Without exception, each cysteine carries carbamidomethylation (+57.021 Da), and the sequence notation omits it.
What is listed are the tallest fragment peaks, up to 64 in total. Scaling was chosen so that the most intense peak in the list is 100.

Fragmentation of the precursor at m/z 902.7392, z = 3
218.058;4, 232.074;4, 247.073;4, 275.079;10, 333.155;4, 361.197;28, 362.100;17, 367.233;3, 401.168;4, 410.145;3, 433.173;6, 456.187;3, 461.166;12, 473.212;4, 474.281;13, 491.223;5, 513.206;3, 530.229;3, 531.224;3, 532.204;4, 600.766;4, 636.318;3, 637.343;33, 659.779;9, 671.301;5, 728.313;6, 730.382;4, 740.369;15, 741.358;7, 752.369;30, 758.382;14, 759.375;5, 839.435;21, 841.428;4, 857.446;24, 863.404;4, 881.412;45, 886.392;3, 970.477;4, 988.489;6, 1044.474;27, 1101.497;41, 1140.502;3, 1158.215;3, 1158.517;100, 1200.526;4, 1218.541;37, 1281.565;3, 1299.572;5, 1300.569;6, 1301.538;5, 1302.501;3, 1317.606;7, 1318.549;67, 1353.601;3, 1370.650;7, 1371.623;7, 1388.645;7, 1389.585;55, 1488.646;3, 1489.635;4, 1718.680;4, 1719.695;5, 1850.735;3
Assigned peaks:
ion	m/z
y2 +WR	361.197
y3 +L	474.281
y4 +Y	637.343
y5 +D	752.369
y6 +E	881.412
y7 +Y	1044.474
y8 +G	1101.497
y9 +G	1158.517
y10 +C	1318.549
y10^2	659.779
y11 +A	1389.585
y12 +V	1488.646
b3 +FGQ	333.155
b5 +GT	491.223
b8 +GPI	758.382
b9 +V	857.446
b10 +M	988.489
b12 +DD	1218.541
b13 +V	1317.606
b14 +A	1388.645
y6-H2O	863.404
y9-H2O	1140.502
b5-H2O	473.212
b6-H2O	530.229
b8-H2O	740.369
b8-NH3	741.358
b9-H2O	839.435
b10-H2O	970.477
b12-H2O	1200.526
b14-NH3	1371.623
a8	730.382
precursor^2	1353.601
internal CG	218.058
internal AC	232.074
internal MD	247.073
internal CGG	275.079
internal MDD	362.100
internal GPIV	367.233
internal DDVA	401.168
internal VMDD	461.166
internal PIVMDD	671.301
Top hit: FGQGTGPIVMDDVACGGYEDYLWR
How sure: 0.99
Other possibilities: none found
Chemical formula: C120H172N30O38S2
Explained intensity: 88%
Backbone bonds with an ion: 16 of 23
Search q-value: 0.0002
Measured neutral mass: 2705.196 Da

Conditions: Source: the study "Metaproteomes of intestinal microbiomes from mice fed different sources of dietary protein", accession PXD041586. Conditions of this sample: strain: C57BL/6J; material: feces; treatment: 20% casein protein diet. Digestion of the proteins employed trypsin. Instrument = Q Exactive HF; fragmentation = HCD.